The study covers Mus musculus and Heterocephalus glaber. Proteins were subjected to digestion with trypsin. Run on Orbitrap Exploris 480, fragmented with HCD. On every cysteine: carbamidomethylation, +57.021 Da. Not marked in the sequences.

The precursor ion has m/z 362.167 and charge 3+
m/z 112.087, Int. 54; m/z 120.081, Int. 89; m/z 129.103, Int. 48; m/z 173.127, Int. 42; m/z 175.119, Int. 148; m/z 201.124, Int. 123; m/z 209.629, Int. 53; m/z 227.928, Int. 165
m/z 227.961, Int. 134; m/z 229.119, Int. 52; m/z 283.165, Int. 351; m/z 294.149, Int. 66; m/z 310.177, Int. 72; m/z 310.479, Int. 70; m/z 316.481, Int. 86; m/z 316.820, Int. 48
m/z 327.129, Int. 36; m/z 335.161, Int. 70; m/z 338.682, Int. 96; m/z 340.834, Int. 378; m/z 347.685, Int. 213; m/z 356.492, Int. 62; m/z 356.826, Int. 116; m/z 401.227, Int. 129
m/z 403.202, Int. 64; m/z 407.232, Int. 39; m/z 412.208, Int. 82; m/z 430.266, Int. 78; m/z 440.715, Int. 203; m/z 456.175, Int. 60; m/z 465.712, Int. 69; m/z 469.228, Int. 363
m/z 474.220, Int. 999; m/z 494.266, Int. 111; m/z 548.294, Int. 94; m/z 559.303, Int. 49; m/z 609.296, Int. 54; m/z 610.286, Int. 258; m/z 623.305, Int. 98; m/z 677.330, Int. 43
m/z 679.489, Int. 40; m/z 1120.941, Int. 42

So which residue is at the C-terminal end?
Arginine (R).

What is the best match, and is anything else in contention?
M(ox)GGEEFSRR 0.99

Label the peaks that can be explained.
112.09	imm. R-NH3
120.08	imm. F
175.12	y1
209.63	y3²⁺
283.17	y4²⁺
294.15	y7³⁺
327.13	b4-CH4SO
338.68	y5-H2O²⁺
340.83	precursor-CH4SO³⁺
347.69	y5²⁺
356.49	precursor-NH3³⁺
401.23	y3-NH3
403.20	y6-H2O²⁺
412.21	y6²⁺
440.72	y7²⁺
456.18	b5-CH4SO
469.23	y8²⁺
548.29	y4-NH3
677.33	y5-NH3